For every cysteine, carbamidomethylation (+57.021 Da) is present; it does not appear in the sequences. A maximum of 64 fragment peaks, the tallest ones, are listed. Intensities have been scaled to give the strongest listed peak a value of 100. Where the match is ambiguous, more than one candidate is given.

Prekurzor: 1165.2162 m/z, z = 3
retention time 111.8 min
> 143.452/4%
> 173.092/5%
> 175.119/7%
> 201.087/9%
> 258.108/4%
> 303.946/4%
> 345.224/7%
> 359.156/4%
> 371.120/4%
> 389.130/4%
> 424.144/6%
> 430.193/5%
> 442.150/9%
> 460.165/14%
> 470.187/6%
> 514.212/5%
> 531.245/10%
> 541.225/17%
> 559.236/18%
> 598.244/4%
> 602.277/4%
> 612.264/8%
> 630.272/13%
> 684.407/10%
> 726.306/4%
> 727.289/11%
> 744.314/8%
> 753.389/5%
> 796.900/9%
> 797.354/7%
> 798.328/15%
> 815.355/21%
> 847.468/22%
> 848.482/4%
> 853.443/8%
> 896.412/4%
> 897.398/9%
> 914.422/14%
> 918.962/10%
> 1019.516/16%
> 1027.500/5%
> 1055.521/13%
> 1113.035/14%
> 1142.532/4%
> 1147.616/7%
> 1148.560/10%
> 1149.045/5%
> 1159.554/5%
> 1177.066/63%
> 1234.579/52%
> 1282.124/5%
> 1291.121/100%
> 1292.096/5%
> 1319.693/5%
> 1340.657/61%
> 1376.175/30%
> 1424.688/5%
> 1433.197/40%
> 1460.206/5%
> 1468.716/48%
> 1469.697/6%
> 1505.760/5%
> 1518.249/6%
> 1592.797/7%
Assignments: no ion series assigned
Best match: no peptide assigned

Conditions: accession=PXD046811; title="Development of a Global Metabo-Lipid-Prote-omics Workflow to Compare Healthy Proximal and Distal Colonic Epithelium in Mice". In terms of species, the sample is from Mus musculus. Experimental condition: genotype: wild type; health: healthy. Proteolysis: trypsin. Mass spectrometer: Q Exactive HF-X. Fragmentation method: HCD.